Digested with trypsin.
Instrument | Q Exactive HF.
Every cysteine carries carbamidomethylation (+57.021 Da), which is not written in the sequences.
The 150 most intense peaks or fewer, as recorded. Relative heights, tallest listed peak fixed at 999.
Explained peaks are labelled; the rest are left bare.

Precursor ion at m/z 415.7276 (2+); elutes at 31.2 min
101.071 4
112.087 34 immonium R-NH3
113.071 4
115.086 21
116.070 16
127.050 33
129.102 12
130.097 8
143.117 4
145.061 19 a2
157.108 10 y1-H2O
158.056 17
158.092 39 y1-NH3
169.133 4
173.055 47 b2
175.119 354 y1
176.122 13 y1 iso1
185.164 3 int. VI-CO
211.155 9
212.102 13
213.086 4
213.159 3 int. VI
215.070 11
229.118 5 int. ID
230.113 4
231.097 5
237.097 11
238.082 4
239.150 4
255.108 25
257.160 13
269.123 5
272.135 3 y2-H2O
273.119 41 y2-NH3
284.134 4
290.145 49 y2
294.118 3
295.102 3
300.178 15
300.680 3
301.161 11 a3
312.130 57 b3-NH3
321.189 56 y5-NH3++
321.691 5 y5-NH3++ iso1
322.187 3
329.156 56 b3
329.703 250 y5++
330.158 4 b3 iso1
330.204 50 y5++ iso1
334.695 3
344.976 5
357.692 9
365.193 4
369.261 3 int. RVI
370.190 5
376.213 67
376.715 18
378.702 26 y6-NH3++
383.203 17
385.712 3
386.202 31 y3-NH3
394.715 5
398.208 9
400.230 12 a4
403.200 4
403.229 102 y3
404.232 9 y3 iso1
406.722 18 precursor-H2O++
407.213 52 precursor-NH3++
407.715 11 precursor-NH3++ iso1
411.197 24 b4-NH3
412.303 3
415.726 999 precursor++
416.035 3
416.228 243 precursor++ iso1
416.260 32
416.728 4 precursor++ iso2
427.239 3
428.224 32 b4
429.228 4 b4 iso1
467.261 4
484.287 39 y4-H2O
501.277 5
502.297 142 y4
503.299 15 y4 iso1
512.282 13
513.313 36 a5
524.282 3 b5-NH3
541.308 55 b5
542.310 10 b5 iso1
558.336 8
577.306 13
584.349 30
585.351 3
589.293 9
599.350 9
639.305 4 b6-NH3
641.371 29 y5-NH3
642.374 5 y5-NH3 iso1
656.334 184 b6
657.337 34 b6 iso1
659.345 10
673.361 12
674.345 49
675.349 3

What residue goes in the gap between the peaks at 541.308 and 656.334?
The observed gap, 115.026, agrees with the residue mass of aspartate (D), 115.027.

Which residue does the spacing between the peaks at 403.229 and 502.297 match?
Measured gap 99.068 versus residue mass 99.068: a match to valine (V).

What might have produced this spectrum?
GDRVIDR (prob. 0.98)

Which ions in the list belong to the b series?
b2, b3, b4, b5 and b6.

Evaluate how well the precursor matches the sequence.
The error is 0.0 ppm, given a calculated m/z of 415.7276.